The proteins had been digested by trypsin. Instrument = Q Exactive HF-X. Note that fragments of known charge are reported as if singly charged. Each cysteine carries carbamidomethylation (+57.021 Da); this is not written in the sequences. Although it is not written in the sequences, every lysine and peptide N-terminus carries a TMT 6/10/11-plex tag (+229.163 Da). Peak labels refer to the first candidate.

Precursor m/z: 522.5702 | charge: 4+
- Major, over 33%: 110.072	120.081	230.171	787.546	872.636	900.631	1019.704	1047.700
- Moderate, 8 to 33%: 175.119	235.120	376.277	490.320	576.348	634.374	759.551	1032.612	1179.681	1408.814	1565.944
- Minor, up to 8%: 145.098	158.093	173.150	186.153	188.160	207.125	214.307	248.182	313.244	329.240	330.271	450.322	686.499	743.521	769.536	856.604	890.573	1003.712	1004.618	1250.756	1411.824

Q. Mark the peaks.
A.
| m/z | ion |
|---|---|
| 110.072 | imm(H) |
| 120.081 | imm(F) |
| 207.125 | PH-CO internal |
| 230.171 | whole tag |
| 235.120 | PH internal |
| 329.240 | b1 |
| 376.277 | y1 |
| 490.320 | y2 |
| 634.374 | y4 |
| 686.499 | b2 |
| 759.551 | a3 |
| 769.536 | b3-H2O |
| 787.546 | b3 |
| 872.636 | a4 |
| 900.631 | b4 |
| 1019.704 | a5 |
| 1047.700 | b5 |

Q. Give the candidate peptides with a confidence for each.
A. VKTIFPHTAGSNK - 99%

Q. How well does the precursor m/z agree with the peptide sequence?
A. With a calculated m/z of 522.5700, the error comes to +0.5 ppm.

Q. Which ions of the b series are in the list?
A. b1, b2, b3, b4 and b5.